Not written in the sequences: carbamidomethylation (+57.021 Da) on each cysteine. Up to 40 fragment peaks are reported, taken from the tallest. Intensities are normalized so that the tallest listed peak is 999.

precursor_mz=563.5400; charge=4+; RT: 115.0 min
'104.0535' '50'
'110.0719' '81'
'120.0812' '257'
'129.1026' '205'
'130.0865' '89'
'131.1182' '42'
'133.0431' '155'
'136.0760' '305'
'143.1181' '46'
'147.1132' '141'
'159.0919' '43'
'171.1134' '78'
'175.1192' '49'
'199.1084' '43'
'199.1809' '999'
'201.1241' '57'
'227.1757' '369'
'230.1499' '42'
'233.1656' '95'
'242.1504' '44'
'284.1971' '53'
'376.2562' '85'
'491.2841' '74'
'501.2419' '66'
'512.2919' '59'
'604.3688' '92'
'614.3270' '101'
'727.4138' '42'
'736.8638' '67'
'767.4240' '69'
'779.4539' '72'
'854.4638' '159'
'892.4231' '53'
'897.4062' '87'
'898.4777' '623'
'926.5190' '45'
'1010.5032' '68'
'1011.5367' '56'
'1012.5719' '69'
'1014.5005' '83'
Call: LLIQ[+0.9840]YHEPELCSYLDTKK, probability 0.85; alternatively LLIQYHEPELCSYLDTKK selected as M+1, probability 0.15
Deamidation and a 13C precursor both add about 1 Da.
Mass error: +3.0 ppm | Bond coverage: 8 of 17
Assignments (best match): y_1 (147.1132) | y_3 (376.2562) | y_4 (491.2841) | y_5 (604.3688) | y_7 (854.4638) | y_8 (1014.5005) | b_2 (227.1757) | b_7 (898.4777) | y_1-H2O (129.1026) | y_1-NH3 (130.0865) | a_2 (199.1809) | TK internal (230.1499) | imm. H (110.0719) | imm. C(cam) (133.0431) | imm. Y (136.0760)

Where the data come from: organism=Homo sapiens. The sample: strain: MCF7; material: cell line. The digesting enzyme was trypsin. Peptide fragmentation: HCD.